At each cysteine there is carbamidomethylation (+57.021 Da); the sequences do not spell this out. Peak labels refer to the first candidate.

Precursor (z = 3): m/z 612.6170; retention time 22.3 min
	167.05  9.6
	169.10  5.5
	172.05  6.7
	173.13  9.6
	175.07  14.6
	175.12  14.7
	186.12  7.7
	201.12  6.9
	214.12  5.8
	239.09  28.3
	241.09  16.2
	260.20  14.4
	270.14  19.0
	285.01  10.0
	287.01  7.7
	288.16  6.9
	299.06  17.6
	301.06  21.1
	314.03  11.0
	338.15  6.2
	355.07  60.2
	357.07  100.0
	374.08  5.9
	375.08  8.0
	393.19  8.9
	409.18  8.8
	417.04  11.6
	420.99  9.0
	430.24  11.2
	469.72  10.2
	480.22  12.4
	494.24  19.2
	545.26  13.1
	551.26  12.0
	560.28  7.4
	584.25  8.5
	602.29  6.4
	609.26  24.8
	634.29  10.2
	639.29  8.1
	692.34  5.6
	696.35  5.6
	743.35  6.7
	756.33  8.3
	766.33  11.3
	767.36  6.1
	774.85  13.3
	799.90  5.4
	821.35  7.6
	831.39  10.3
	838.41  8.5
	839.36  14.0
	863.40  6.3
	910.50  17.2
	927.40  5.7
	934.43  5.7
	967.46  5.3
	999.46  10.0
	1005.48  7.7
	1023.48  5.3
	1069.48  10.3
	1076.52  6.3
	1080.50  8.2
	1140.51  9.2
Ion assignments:
175.12 → y(1) +R
393.19 → y(3) +AM(+15.99)
494.24 → y(4) +T
609.26 → y(5) +D
756.33 → y(6) +F
927.40 → y(8) +GN
1069.48 → y(10) +AA
1140.51 → y(11) +A
639.29 → y(12)^2 +H
774.85 → y(15)^2 +AAE
831.39 → y(16)^2 +L
175.07 → b(2) +SS
288.16 → b(3) +L
767.36 → b(8)
838.41 → b(9) +A
1080.50 → b(12) +AGN
430.24 → y(4)-CH4SO
545.26 → y(5)-CH4SO
692.34 → y(6)-CH4SO
863.40 → y(8)-CH4SO
766.33 → y(15)-NH3^2
270.14 → b(3)-H2O
214.12 → AAA internal
338.15 → AEH internal
409.18 → AAEH internal
Best hit: SSLAAEHAAAGNFDTAM(+15.99)R (confidence 99%)
Formula: C75H118N24O28S
Matched intensity: 33%
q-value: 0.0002
Measured neutral mass: 1834.829 Da

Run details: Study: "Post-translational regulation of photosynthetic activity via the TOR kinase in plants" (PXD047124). Derived from Nicotiana benthamiana. Recorded for this sample: material: leaf; treatment: biotin labelling; time: 30 min; extract: streptavidin enrichment of biotinylated proteins. Enzymatic digestion was performed using trypsin. For these measurements the instrument was Q Exactive and fragmentation was done by HCD.